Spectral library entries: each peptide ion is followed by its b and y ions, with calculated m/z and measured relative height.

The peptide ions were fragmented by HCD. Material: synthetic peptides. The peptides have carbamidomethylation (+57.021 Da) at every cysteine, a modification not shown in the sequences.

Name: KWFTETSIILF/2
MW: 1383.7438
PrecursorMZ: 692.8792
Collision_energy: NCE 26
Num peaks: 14
166.086 22 y1
279.170 50 y2
392.254 3 y3
440.714 2 b7 2+
462.250 2 b3
497.256 10 b8 2+
553.798 14 b9 2+
563.298 1 b4
610.340 4 b10 2+
793.388 4 b6
880.420 15 b7
993.504 70 b8
1106.588 100 b9
1219.672 14 b10

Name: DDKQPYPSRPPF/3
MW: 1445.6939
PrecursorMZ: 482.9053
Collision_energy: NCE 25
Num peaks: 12
166.086 3 y1
231.061 2 b2
292.637 4 b5 2+
350.692 21 y6 2+
359.156 5 b3
374.169 2 b6 2+
487.215 22 b4
584.267 29 b5
603.325 6 y5
608.827 2 y10 2+
700.378 100 y6
747.331 4 b6

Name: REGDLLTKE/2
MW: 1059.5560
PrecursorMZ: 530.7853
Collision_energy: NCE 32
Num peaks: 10
148.060 5 y1
276.155 44 y2
377.203 18 y3
393.211 5 b7 2+
458.199 41 b4
571.283 50 b5
603.371 6 y5
684.367 100 b6
785.415 99 b7
913.510 7 b8

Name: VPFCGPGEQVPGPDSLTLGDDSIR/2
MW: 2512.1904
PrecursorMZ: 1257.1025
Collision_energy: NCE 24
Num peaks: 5
662.310 14 y6
972.424 14 b9
1071.493 86 b10
1207.568 14 y23 2+
1442.712 100 y14

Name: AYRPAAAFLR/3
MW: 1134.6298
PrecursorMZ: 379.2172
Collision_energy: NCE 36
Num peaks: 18
175.119 100 y1
196.108 9 b3 2+
218.139 2 y3 2+
235.108 8 b2
288.203 63 y2
373.221 3 y7 2+
391.209 59 b3
435.271 75 y3
451.272 18 y8 2+
488.262 12 b4
506.309 60 y4
532.804 18 y9 2+
559.299 57 b5
577.346 26 y5
630.336 46 b6
648.383 19 y6
701.373 5 b7
745.436 45 y7

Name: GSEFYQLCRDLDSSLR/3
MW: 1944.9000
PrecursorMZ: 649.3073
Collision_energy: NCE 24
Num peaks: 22
145.061 13 b2
175.119 2 y1
274.103 17 b3
375.235 2 y3
421.172 9 b4
462.267 14 y4
481.257 12 y8 2+
561.272 35 y9 2+
577.294 22 y5
584.235 6 b5
617.814 40 y10 2+
628.772 5 b10 2+
681.843 60 y11 2+
685.314 3 b11 2+
690.378 4 y6
712.294 3 b6
742.827 2 b12 2+
763.375 100 y12 2+
805.405 5 y7
825.378 2 b7
836.909 79 y13 2+
901.431 24 y14 2+

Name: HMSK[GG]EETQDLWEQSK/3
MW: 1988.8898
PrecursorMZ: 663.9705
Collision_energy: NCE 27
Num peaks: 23
147.113 18 y1
234.145 32 y2
269.107 41 b2
356.139 11 b3
362.203 22 y3
364.163 8 b5 2+
428.685 7 b6 2+
479.208 15 b7 2+
491.246 53 y4
543.238 9 b8 2+
598.277 8 b4
600.751 23 b9 2+
657.293 15 b10 2+
677.325 100 y5
727.319 25 b5
790.409 51 y6
856.362 36 b6
861.402 19 y13 2+
905.436 90 y7
957.409 12 b7
1033.495 28 y8
1134.543 20 y9
1313.579 10 b10

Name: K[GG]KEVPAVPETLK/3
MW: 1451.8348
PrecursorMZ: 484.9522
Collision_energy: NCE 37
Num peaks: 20
147.113 13 y1
186.124 2 b2 2+
260.197 8 y2
294.174 20 y5 2+
348.706 4 b5 2+
361.245 21 y3
371.240 9 b2
384.224 6 b6 2+
427.753 4 y8 2+
490.287 12 y4
500.283 10 b3
587.340 100 y5
597.330 4 b10 2+
599.351 23 b4
686.408 10 y6
696.404 1 b5
757.445 10 y7
767.441 39 b6
854.498 7 y8
866.509 3 b7

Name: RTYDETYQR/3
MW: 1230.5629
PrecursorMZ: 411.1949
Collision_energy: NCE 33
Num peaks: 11
175.119 48 y1
233.624 4 y3 2+
258.156 23 b2
303.178 51 y2
421.219 31 b3
466.241 76 y3
536.246 100 b4
567.289 36 y4
665.289 44 b5
696.331 5 y5
766.337 3 b6

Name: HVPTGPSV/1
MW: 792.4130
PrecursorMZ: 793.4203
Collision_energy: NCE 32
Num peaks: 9
205.118 1 y2
237.135 13 b2
302.171 13 y3
359.193 17 y4
435.235 2 b4
460.240 7 y5
492.257 2 b5
557.293 100 y6
656.361 6 y7

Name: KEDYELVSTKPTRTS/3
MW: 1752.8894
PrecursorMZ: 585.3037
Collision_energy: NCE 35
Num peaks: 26
258.145 3 b2
281.153 9 y5 2+
345.201 4 y6 2+
363.199 1 y3
373.172 4 b3
395.725 2 y7 2+
439.241 7 y8 2+
464.246 5 y4
488.775 4 y9 2+
536.235 2 b4
545.317 4 y10 2+
561.299 100 y5
609.838 3 y11 2+
665.278 11 b5
689.394 12 y6
691.370 4 y12 2+
748.883 7 y13 2+
778.362 14 b6
790.442 11 y7
813.404 8 y14 2+
877.474 32 y8
964.462 2 b8
976.542 8 y9
1065.510 1 b9
1089.626 3 y10
1218.669 1 y11

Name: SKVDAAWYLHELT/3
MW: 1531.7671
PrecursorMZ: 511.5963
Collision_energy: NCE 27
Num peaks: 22
120.066 65 y1
216.134 20 b2
233.150 3 y2
315.203 8 b3
362.192 5 y3
379.695 14 b7 2+
388.203 12 y6 2+
430.230 9 b4
481.243 15 y7 2+
499.251 17 y4
501.267 32 b5
572.304 80 b6
586.298 20 b10 2+
612.335 29 y5
650.820 100 b11 2+
659.327 5 y11 2+
707.362 26 b12 2+
758.383 38 b7
775.398 47 y6
921.446 3 b8
961.478 17 y7
1034.531 6 b9

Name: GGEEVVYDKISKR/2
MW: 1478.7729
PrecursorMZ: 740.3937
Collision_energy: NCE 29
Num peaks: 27
115.050 8 b2
175.119 26 y1
244.093 26 b3
303.214 4 y2
373.135 58 b4
390.246 21 y3
455.261 7 y7 2+
472.204 46 b5
503.330 15 y4
504.795 21 y8 2+
554.330 31 y9 2+
571.272 18 b6
618.851 24 y10 2+
631.425 43 y5
683.372 10 y11 2+
711.883 6 y12 2+
734.336 5 b7
746.452 39 y6
849.362 4 b8
909.515 100 y7
977.457 1 b9
1008.584 89 y8
1090.542 8 b10
1107.652 23 y9
1177.573 2 b11
1236.695 6 y10
1305.668 5 b12

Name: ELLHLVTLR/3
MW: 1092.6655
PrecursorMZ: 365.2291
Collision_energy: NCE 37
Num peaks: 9
175.119 100 y1
243.134 2 b2
288.203 40 y2
301.205 2 y5 2+
369.735 34 y6 2+
389.251 100 y3
488.319 76 y4
601.403 95 y5
738.462 7 y6